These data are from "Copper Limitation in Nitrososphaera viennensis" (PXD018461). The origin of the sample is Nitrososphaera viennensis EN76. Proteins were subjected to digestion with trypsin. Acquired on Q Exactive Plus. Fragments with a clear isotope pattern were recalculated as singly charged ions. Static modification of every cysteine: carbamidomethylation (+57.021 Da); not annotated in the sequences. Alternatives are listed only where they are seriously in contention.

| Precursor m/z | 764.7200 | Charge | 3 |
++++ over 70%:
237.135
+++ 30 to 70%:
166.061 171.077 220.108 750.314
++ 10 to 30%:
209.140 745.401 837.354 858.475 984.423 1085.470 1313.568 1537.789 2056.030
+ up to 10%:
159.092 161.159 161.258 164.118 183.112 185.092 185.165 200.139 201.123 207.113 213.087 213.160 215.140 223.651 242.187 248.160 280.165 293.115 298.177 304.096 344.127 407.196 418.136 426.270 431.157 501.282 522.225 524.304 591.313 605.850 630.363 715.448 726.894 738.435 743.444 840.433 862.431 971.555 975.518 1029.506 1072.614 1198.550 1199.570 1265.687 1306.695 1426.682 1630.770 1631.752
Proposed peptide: VHPSLKGFIDLTFSPMDMEK (confident, 99%)
Monoisotopic mass: 2291.1330 Da
Precursor mass error: +2.2 ppm
Share of listed intensity explained: 54%
Species: Nitrososphaera viennensis
Peak identities: 407.196 -> y3, 522.225 -> y4, 750.314 -> y6, 837.354 -> y7, 984.423 -> y8, 1085.470 -> y9, 1198.550 -> y10, 1313.568 -> y11, 1426.682 -> y12, 1630.770 -> y14, 2056.030 -> y18, 237.135 -> b2, 209.140 -> a2, 183.112 -> int SL-H2O, 185.092 -> int PS, 201.123 -> int SL, 215.140 -> int LT, 242.187 -> int LK, 280.165 -> int PSL-H2O, 298.177 -> int PSL, 344.127 -> int PMD, 426.270 -> int PSLK, 630.363 -> int PSLKGF